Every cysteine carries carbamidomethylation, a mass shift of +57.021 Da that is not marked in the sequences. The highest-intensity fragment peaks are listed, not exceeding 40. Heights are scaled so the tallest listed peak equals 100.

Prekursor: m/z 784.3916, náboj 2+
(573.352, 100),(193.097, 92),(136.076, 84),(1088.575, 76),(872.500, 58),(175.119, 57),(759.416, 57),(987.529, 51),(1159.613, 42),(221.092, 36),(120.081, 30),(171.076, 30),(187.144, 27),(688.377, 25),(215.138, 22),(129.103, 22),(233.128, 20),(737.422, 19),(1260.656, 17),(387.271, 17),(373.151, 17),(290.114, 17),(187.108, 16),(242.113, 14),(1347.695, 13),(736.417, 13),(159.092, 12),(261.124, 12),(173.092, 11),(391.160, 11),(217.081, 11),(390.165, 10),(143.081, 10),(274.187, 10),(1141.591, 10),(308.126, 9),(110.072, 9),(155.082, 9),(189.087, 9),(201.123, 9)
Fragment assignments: y1 (175.119); y2 (274.187); y3 (387.271); y4 (573.352); y5 (688.377); y6 (759.416); y7 (872.500); y8 (987.529); y9 (1088.575); y10 (1159.613); y11 (1260.656); y12 (1347.695); b2 (221.092); b3 (308.126); y10-H2O (1141.591); b3-H2O (290.114); b4-H2O (391.160); a2 (193.097); internal-TA-H2O (155.082); internal-ST-H2O (171.076); internal-TA (173.092); internal-ST (189.087); internal-TD (217.081); internal-ADW (373.151); Y immonium (136.076); W immonium (159.092)
ID: GYSTATDLADWLVR
ID confidence: 0.99
Other possibilities: -
PTMs: none
Chemical formula: C70H106N18O23
Monoisotopic mass: 1566.7678 Da
Precursor mass error: +0.5 ppm
Matched intensity: 79%

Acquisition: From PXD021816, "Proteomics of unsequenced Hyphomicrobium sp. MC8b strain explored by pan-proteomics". Sample from Hyphomicrobium sp. MC8b. Recorded for this sample: strain: MC8b; material: cells; medium: mineral minimal medium; time: exponential phase; genome: PRJEB40967. Proteins were digested with trypsin. These spectra were measured on Q Exactive HF.